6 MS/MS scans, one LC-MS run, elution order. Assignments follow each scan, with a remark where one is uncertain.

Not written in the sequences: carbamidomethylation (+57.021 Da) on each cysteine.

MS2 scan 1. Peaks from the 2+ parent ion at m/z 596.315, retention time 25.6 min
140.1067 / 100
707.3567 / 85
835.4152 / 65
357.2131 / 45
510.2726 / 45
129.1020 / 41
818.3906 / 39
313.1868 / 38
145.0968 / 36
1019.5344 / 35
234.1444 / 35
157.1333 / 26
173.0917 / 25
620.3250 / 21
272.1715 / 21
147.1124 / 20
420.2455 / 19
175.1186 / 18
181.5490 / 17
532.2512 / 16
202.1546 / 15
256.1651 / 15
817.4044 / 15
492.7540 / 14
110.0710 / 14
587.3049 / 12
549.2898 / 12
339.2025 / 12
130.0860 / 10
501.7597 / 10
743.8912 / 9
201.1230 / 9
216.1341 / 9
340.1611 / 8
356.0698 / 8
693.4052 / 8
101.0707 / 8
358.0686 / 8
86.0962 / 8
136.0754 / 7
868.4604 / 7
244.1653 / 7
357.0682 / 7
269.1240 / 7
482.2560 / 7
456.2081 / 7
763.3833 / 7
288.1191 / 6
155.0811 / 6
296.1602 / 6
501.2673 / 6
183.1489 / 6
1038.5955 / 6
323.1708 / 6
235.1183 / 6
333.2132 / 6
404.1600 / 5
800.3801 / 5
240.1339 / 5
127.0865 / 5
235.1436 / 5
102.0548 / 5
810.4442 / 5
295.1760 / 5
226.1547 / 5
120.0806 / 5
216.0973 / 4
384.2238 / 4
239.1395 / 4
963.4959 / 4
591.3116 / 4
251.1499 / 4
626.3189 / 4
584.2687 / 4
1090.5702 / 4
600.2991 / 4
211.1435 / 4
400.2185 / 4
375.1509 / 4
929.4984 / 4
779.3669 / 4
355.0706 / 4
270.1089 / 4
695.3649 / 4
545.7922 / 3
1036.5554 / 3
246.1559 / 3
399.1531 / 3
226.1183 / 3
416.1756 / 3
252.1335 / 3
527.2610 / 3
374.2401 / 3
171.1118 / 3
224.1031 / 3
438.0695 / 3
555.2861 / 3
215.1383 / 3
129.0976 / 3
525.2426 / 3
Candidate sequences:
1. TAK(+56.03)QSAESVSK 0.90
Protein match: Mitochondrial import inner membrane translocase subunit TIM44 (TIMM44, O43615)
Residues: 155-165
Species: Homo sapiens
Measured neutral mass: 1190.615 Da
Peaks accounted for: [(101.0707, "imm Q"), (102.0548, "imm E"), (129.1020, "y(1)-H2O"), (130.0860, "y(1)-NH3"), (145.0968, "a(2)"), (147.1124, "y(1)"), (155.0811, "b(2)-H2O"), (173.0917, "b(2)"), (216.0973, "internal QS"), (216.1341, "y(2)-H2O"), (234.1444, "y(2)"), (256.1651, "internal AK(+56.03)"), (270.1089, "internal SAE-H2O"), (288.1191, "internal SAE"), (313.1868, "internal K(+56.03)Q"), (333.2132, "y(3)"), (339.2025, "b(3)-H2O"), (357.2131, "b(3)"), (375.1509, "internal SAES"), (384.2238, "internal AK(+56.03)Q"), (400.2185, "internal K(+56.03)QS"), (416.1756, "internal QSAE"), (420.2455, "y(4)"), (501.2673, "y(9)-H2O 2+"), (501.7597, "y(9)-NH3 2+"), (510.2726, "y(9) 2+"), (545.7922, "y(10) 2+"), (549.2898, "y(5)"), (587.3049, "precursor-H2O 2+"), (620.3250, "y(6)"), (626.3189, "b(6)-NH3"), (707.3567, "y(7)"), (817.4044, "y(8)-H2O"), (818.3906, "y(8)-NH3"), (835.4152, "y(8)"), (1019.5344, "y(9)"), (1090.5702, "y(10)")]

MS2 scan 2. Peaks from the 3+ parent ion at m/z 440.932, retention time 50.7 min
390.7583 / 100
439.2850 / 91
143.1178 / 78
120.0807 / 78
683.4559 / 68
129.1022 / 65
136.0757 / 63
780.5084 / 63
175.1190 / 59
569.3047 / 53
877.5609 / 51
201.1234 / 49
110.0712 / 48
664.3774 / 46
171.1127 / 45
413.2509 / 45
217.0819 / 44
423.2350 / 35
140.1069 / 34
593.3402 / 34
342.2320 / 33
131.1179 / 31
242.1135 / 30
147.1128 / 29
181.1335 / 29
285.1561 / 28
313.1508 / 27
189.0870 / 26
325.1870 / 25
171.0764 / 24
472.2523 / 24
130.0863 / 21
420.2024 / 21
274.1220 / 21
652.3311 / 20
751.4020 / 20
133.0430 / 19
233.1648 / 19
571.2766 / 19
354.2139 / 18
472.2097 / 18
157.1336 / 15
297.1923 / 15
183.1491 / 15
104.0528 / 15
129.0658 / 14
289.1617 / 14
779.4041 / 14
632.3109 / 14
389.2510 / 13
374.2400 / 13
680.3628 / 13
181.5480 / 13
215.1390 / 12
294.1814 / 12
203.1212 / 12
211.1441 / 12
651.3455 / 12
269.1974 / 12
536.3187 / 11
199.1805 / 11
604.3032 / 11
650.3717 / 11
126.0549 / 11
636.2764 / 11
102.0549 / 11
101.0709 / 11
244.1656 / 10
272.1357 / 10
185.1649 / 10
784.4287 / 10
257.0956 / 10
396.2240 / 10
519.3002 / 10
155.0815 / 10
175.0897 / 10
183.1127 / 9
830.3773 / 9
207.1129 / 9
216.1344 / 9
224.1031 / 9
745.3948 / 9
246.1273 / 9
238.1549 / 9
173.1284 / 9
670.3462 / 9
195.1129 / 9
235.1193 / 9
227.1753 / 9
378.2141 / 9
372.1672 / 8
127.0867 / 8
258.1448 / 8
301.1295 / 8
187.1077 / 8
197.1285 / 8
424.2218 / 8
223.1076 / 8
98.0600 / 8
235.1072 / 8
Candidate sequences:
1. AVLCPPPVKK(+56.03)R 0.45
2. AVLCPPPVK(+56.03)KR 0.40
Protein match: Ras-related C3 botulinum toxin substrate 1 (RAC1, P63000)
Residues: 175-185
Species: Homo sapiens
Measured neutral mass: 1319.774 Da
Peaks accounted for for the first candidate: [(133.0430, "imm C(cam)"), (143.1178, "a(2)"), (171.1127, "b(2)"), (175.1190, "y(1)"), (294.1814, "internal PPV"), (342.2320, "y(5) 2+"), (390.7583, "y(6) 2+"), (439.2850, "y(7) 2+"), (519.3002, "y(8) 2+"), (683.4559, "y(5)"), (780.5084, "y(6)"), (877.5609, "y(7)")]

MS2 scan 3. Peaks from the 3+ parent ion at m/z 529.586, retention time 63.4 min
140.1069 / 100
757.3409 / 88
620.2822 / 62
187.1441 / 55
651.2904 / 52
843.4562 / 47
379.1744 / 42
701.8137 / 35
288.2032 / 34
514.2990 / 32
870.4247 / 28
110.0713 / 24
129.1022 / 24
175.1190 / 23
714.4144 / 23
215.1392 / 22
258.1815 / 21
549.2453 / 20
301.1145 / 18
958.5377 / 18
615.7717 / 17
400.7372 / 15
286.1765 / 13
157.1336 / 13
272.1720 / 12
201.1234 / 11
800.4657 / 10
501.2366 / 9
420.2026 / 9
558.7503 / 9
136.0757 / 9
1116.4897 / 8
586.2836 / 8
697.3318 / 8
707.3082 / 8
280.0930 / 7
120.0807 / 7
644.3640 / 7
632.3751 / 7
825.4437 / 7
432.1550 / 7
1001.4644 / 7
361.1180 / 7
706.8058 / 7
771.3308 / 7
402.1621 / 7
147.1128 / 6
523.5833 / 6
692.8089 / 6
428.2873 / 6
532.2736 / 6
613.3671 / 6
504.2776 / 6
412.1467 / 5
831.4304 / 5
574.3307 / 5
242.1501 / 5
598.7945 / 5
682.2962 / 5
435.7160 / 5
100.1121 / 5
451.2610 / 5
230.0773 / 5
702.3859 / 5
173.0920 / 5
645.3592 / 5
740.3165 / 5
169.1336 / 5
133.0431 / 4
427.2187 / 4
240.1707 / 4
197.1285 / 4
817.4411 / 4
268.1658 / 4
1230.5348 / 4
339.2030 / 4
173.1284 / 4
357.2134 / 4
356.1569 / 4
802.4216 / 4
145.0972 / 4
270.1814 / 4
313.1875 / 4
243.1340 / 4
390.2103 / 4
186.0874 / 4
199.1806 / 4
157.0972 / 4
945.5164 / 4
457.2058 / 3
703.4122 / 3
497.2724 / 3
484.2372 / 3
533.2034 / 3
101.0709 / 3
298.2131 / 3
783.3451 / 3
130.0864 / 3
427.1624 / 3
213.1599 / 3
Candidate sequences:
1. K(+56.03)TANDMIHAENMR 0.90
Protein match: Moesin (MSN, P26038)
Residues: 538-550
Species: Homo sapiens
Measured neutral mass: 1585.736 Da
Peaks accounted for: [(110.0713, "imm H"), (145.0972, "internal TA-CO"), (157.1336, "a(1)"), (173.0920, "internal TA"), (175.1190, "y(1)"), (186.0874, "internal AN"), (230.0773, "internal ND"), (258.1815, "a(2)"), (268.1658, "b(2)-H2O"), (286.1765, "b(2)"), (301.1145, "internal AND"), (339.2030, "b(3)-H2O"), (357.2134, "b(3)"), (361.1180, "internal NDM"), (379.1744, "y(6) 2+"), (402.1621, "internal TAND"), (420.2026, "y(3)"), (432.1550, "internal ANDM"), (435.7160, "y(7) 2+"), (484.2372, "b(8) 2+"), (501.2366, "y(8) 2+"), (523.5833, "precursor-H2O 3+"), (549.2453, "y(4)"), (558.7503, "y(9) 2+"), (586.2836, "b(5)"), (615.7717, "y(10) 2+"), (620.2822, "y(5)"), (651.2904, "y(11) 2+"), (692.8089, "y(12)-H2O 2+"), (701.8137, "y(12) 2+"), (740.3165, "y(6)-NH3"), (757.3409, "y(6)"), (870.4247, "y(7)"), (1001.4644, "y(8)"), (1116.4897, "y(9)"), (1230.5348, "y(10)")]

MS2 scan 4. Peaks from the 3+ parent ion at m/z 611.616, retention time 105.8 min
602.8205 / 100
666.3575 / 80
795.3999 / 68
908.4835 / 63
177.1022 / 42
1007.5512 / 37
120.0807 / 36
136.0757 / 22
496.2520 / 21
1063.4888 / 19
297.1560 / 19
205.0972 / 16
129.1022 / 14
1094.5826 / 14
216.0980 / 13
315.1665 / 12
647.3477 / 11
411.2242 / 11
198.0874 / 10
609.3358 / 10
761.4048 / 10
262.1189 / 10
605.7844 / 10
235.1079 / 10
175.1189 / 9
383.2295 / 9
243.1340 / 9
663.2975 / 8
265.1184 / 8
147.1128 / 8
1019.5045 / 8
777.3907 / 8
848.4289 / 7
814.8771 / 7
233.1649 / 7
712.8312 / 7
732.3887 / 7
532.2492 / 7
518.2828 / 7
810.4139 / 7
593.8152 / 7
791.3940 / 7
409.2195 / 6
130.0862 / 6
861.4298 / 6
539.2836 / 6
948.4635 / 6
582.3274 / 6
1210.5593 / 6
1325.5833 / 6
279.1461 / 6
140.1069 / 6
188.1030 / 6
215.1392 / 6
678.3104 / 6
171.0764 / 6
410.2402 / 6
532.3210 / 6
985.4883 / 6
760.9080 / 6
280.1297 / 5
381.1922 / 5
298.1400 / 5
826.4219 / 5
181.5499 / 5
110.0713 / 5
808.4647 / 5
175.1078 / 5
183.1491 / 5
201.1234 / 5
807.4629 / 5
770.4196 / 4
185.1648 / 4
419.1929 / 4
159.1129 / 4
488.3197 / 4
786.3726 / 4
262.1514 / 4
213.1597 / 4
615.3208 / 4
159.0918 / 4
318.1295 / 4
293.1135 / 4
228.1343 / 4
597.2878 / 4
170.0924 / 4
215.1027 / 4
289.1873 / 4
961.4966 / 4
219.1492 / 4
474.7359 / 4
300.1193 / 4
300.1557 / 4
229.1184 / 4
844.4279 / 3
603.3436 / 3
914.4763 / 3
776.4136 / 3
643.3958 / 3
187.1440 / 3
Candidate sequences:
1. GFGFVDFN(+0.98)SEEDAKAAK 0.99
Protein match: Nucleolin (NCL, P19338)
Residues: 611-627
Species: Homo sapiens
Measured neutral mass: 1831.826 Da
Peaks accounted for: [(120.0807, "imm F"), (129.1022, "y(1)-H2O"), (130.0862, "y(1)-NH3"), (147.1128, "y(1)"), (177.1022, "a(2)"), (201.1234, "y(2)-NH3"), (205.0972, "b(2)"), (262.1189, "b(3)"), (289.1873, "y(3)"), (315.1665, "internal DAK"), (419.1929, "internal GFVD"), (474.7359, "y(9) 2+"), (488.3197, "y(5)"), (532.2492, "y(10) 2+"), (603.3436, "y(6)"), (605.7844, "y(11) 2+"), (663.2975, "y(12) 2+"), (712.8312, "y(13) 2+"), (732.3887, "y(7)"), (786.3726, "y(14) 2+"), (814.8771, "y(15) 2+"), (861.4298, "y(8)"), (948.4635, "y(9)"), (1063.4888, "y(10)"), (1210.5593, "y(11)"), (1325.5833, "y(12)")]

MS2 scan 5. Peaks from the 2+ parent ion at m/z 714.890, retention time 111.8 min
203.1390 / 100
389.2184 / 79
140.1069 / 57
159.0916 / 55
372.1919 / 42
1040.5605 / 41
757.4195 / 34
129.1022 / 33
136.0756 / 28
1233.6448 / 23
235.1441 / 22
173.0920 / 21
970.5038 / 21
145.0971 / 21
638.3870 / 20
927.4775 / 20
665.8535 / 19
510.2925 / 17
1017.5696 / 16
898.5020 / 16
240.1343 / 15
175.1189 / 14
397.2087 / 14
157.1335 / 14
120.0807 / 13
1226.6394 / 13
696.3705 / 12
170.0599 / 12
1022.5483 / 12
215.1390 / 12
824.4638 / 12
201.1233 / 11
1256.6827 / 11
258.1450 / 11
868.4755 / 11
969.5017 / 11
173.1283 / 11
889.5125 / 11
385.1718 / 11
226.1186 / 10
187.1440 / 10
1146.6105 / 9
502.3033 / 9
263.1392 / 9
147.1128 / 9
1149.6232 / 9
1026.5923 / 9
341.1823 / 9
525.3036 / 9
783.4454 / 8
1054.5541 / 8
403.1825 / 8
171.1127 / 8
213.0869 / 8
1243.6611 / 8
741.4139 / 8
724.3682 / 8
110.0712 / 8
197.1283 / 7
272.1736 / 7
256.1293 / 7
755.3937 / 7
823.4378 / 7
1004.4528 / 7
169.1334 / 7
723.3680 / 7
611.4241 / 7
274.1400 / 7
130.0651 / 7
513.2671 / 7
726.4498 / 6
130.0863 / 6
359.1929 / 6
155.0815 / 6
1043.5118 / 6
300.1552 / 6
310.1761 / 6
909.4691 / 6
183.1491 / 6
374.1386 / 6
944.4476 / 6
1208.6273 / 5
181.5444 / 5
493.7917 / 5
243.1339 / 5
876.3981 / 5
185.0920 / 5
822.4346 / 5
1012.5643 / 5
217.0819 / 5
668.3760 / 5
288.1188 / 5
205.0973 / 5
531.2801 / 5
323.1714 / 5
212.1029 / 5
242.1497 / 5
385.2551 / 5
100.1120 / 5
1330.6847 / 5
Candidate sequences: no confident match
Measured neutral mass: 1427.765 Da

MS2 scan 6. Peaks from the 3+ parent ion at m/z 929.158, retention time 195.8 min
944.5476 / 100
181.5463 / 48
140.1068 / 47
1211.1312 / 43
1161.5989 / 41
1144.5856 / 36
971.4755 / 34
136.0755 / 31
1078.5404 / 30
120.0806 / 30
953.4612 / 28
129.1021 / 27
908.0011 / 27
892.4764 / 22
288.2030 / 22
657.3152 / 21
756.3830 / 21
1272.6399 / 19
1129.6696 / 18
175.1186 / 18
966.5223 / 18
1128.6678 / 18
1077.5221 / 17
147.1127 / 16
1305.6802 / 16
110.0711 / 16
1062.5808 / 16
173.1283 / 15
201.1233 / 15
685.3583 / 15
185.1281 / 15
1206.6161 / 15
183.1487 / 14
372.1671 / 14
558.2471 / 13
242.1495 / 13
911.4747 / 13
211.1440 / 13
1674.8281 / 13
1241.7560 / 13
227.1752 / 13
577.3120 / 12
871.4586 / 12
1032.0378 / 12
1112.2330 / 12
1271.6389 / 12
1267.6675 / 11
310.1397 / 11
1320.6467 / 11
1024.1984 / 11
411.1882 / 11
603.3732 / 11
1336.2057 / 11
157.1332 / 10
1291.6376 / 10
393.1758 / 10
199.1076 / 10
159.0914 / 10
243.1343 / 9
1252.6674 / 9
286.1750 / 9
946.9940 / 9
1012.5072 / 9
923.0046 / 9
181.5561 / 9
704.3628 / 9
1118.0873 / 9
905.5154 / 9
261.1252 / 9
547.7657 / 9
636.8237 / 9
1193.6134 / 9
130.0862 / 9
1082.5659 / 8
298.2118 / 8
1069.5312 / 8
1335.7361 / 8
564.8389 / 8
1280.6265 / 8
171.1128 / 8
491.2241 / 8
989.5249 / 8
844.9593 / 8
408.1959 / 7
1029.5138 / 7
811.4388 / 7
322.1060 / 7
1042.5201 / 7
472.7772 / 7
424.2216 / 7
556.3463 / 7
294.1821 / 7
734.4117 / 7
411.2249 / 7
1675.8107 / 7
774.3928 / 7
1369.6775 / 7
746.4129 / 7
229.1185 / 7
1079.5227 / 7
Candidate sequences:
1. YAHWVVSQPPDTYLK(+56.03)PLMTELLK 0.90
Protein match: Transportin-1 (TNPO1, Q92973)
Residues: 473-495
Species: Homo sapiens
Measured neutral mass: 2784.452 Da
Peaks accounted for: [(110.0711, "imm H"), (129.1021, "y(1)-H2O"), (130.0862, "y(1)-NH3"), (136.0755, "imm Y"), (147.1127, "y(1)"), (159.0914, "imm W"), (286.1750, "internal VVS"), (310.1397, "internal PPD"), (372.1671, "b(3)"), (411.1882, "internal PPDT"), (472.7772, "y(8) 2+"), (558.2471, "b(4)"), (564.8389, "y(9) 2+"), (603.3732, "y(5)"), (657.3152, "b(5)"), (685.3583, "internal PLMTEL"), (734.4117, "y(6)"), (756.3830, "b(6)"), (908.0011, "y(15) 2+"), (944.5476, "y(8)"), (953.4612, "b(8)-H2O"), (971.4755, "b(8)"), (1128.6678, "y(9)"), (1129.6696, "y(9) isotope"), (1241.7560, "y(10)"), (1267.6675, "y(21)-NH3 2+")]

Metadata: Species listed for the study: Escherichia coli and Homo sapiens. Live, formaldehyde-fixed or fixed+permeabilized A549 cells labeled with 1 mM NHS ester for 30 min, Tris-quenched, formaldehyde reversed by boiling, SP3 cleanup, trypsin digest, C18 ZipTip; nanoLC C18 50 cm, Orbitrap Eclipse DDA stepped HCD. Conditions of this sample: strain: A549; material: cells; treatment: no fixation; dose: 1 mM labeling reagent; time: 30 min labeling; medium: Ham's F-12K with 10% FBS. Protease used: trypsin. Mass spectrometer: Orbitrap Eclipse. Fragmentation method: HCD.